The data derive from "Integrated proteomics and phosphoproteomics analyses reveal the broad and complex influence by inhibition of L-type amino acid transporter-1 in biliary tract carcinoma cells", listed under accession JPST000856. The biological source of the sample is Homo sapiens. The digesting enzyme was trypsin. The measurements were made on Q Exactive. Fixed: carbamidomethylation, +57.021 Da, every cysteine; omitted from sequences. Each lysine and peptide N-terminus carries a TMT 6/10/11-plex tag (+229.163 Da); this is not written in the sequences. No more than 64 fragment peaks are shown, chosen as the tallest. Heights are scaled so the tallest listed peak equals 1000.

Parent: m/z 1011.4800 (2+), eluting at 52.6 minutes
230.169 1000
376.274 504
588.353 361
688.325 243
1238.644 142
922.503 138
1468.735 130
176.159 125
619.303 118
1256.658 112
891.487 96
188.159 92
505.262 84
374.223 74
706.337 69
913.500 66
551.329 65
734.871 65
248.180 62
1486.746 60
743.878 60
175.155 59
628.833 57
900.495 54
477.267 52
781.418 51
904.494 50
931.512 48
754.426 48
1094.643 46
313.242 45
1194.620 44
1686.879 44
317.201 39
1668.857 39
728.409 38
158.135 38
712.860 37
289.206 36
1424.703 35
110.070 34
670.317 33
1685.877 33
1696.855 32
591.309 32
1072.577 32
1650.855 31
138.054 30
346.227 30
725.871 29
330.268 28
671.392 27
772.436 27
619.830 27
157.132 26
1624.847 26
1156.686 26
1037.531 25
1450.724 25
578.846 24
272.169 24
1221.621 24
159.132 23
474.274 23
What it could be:
1) SGMNSPLRT(+79.97)T(+79.97)PDK, moderate
2) SGMNS(+79.97)PLRTT(+79.97)PDK, very weak
Protein: Zinc finger protein 148 (ZNF148, Q9UQR1)
Location: 661-673
Protein's organism: Homo sapiens
Precursor neutral mass: 2020.945 Da
Peak identities (best match): 230.169 cleaved tag; 289.206 a1; 317.201 b1; 346.227 a2; 374.223 b2; 376.274 y1; 474.274 y2-NH3; 477.267 a3; 505.262 b3; 588.353 y3; 591.309 a4; 619.303 b4; 671.392 y4-H3PO4; 688.325 b5-H2O; 706.337 b5; 1072.577 b8